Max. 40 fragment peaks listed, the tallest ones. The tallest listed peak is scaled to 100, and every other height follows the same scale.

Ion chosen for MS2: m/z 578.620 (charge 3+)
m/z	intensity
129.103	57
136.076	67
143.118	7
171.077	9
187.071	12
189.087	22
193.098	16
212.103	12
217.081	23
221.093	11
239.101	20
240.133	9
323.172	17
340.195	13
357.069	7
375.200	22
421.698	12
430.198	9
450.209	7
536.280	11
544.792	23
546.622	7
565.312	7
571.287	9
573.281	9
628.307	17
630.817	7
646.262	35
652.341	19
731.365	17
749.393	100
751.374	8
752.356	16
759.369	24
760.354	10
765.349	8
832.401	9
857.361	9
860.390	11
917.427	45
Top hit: SEEKGDPNKPSGFRSV (probable, 90%)
Chemical formula: C73H116N22O27
Monoisotopic mass: 1732.8380 Da
Explained intensity: 39%
Bond coverage: 7 of 15
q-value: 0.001
Protein's organism: Homo sapiens
Fragment annotation: 189.087 (a2), 217.081 (b2), 340.195 (internal-PNK), 375.200 (y7^2+), 536.280 (y10-17^2+), 544.792 (y10^2+), 565.312 (y5), 630.817 (y12^2+), 646.262 (b6), 652.341 (y6), 749.393 (y7), 857.361 (b8)

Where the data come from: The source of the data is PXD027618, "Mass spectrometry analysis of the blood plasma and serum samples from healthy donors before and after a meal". Species: Homo sapiens. Recorded for this sample: material: blood serum; clinical group: healthy; extract: endogenous peptides (below 10 kDa ultrafiltrate, C18 desalted). Digestion: none; peptides measured without protease treatment. Recorded on Q Exactive HF.